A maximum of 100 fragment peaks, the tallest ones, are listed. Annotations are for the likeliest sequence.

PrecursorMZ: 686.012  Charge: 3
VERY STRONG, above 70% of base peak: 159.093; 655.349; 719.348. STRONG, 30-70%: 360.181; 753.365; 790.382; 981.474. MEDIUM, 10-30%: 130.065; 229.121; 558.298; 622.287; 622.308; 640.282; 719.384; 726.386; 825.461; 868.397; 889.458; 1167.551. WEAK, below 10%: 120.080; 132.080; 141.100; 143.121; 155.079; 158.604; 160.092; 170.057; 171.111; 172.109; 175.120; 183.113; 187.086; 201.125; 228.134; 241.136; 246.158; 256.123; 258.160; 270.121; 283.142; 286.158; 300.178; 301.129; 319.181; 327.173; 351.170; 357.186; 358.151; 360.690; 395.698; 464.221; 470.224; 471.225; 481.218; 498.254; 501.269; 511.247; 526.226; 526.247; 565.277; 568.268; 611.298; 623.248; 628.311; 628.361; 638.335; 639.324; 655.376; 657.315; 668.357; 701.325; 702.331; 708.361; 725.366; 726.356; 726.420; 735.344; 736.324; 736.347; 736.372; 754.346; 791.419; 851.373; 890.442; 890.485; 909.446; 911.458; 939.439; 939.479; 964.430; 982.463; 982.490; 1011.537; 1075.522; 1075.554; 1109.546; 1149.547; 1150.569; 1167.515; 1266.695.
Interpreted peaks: 175.12 -> y1, 246.16 -> y2, 464.22 -> y4, 565.28 -> y5, 283.14 -> y5++, 622.31 -> y6, 719.35 -> y7, 360.18 -> y7++, 790.38 -> y8, 395.70 -> y8++, 889.46 -> y9, 1075.52 -> y10, 229.12 -> b2, 511.25 -> b5, 568.27 -> b6, 754.35 -> b7, 868.40 -> b8, 981.47 -> b9, 1167.55 -> b10, 558.30 -> y6-CH4SO, 655.35 -> y7-CH4SO, 702.33 -> y7-NH3, 351.17 -> y7-H2O++, 726.39 -> y8-CH4SO, 825.46 -> y9-CH4SO, 1011.54 -> y10-CH4SO, 736.37 -> y13-NH3++, 736.35 -> b7-H2O, 851.37 -> b8-NH3, 1149.55 -> b10-H2O, 201.13 -> a2, 726.36 -> a7, 228.13 -> internal NL, 258.16 -> internal WV-CO, 286.16 -> internal WV, 301.13 -> internal WN, 358.15 -> internal GWN, 640.28 -> internal PGQGWN, 159.09 -> imm(W)
Candidates:
#1 LDPGQGWNLWVAPGTAM(+15.99)AR, probability 0.99
Mods: oxidation on M17; Formula: C92H138N26O26S; Share of listed intensity explained: 69%; Cleavages seen: 14 of 18; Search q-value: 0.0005; Residues whose order the peaks leave open: L1-D2, P3-Q5, A16-M17

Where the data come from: Origin (species): Cannabis sativa. About 50 mg hypocotyl lysed (PreOmics iST), homogenized, sequentially extracted into 3 cell wall protein fractions, Bradford quantified, 50 µg digested (iST); nanoLC (Eksigent NanoLC-425) coupled to TripleTOF 6600+. The sample: material: hypocotyl; treatment: cadmium + silicon. Proteins were proteolysed with trypsin. Spectra from TripleTOF 6600, fragmentation method CID.